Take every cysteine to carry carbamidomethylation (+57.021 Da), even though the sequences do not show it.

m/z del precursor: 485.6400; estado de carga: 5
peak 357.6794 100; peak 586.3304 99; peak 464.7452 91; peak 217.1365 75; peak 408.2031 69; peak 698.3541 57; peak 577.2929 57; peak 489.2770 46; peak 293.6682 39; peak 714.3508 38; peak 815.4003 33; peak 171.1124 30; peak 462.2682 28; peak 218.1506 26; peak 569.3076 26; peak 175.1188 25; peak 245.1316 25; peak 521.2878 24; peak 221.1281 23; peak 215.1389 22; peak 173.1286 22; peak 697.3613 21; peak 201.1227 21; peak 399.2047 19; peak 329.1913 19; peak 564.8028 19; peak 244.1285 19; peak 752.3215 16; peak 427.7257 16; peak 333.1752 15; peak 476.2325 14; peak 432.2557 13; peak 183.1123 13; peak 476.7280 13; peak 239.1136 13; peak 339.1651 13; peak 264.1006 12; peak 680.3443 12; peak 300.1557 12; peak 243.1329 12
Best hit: (ac)-MLEEIM(ox)KYEASILTHDSSIR
ID confidence: more likely than not
Alternative assignments: (ac)-M(ox)LEEIMKYEASILTHDSSIR - less likely
Species: Homo sapiens; Precursor neutral mass: 2423.164 Da
Peak annotations (first sequence): {"internal SI-CO": 173.1286, "y1": 175.1188, "internal SI-H2O": 183.1123, "internal SI": 201.1227, "internal LT": 215.1389, "internal TH": 239.1136, "internal LE": 243.1329, "y6++": 357.6794, "y7++": 408.2031, "y4": 462.2682, "y8++": 464.7452, "y9++": 521.2878, "y10++": 564.8028, "y5": 577.2929, "y6": 714.3508, "y7": 815.4003}

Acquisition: The sample material stems from Homo sapiens. Recorded for this sample: material: serum antibodies; extract: desmoglein affinity-purified (bound) fraction; method: LC-MS/MS, Q Exactive Plus. enzyme=trypsin. The fragments were produced by HCD.